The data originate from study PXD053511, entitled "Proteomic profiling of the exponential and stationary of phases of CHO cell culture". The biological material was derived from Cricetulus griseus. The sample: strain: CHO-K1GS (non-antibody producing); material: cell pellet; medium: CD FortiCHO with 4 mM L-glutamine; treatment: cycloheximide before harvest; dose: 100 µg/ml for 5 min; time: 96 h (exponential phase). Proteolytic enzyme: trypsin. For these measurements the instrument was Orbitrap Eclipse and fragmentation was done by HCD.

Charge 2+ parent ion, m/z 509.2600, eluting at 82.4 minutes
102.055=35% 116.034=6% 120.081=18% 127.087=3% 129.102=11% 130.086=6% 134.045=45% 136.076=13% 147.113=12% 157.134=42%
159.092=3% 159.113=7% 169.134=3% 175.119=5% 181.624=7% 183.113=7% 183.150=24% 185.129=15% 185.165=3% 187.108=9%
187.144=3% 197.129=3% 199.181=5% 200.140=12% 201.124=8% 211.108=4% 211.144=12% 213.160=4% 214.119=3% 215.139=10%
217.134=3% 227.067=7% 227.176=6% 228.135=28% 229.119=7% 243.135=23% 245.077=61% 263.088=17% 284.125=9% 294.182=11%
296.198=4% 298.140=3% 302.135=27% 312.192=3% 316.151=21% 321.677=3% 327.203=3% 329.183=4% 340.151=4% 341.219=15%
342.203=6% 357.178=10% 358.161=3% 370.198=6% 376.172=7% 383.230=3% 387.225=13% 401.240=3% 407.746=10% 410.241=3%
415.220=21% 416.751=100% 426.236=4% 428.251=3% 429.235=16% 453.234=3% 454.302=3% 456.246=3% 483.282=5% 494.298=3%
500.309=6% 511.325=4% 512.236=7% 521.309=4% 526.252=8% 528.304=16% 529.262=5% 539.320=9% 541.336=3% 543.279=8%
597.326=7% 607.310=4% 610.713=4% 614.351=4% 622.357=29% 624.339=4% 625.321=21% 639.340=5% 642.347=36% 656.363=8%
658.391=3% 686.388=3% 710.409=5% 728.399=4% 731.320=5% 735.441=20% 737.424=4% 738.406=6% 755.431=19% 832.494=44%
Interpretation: VSDLLNLED
Probability: 99%
Modifications: none; Monoisotopic mass: 1016.5026 Da; Precursor mass error: +2.8 ppm; Cleavages seen: 7 of 8; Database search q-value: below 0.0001; Measured neutral mass: 1016.505 Da
Ion assignments: imm E (102.055); y1-H2O+ (116.034); y1+ (134.045); a2+ (159.113); b2+ (187.108); y2-H2O+ (245.077); y2+ (263.088); b3-H2O+ (284.125); internal SDL-H2O (298.140); b3+ (302.135); internal SDL (316.151); internal LLN (341.219); internal DLL (342.203); internal NLE (357.178); y3-H2O+ (358.161); y3+ (376.172); a4+ (387.225); b4+ (415.220); internal SDLL (429.235); internal LLNL (454.302); internal DLLN (456.246); a5+ (500.309); b5+ (528.304); a6+ (614.351); b6-H2O+ (624.339); b6-NH3+ (625.321); b6+ (642.347); b7-H2O+ (737.424); b7-NH3+ (738.406); b7+ (755.431)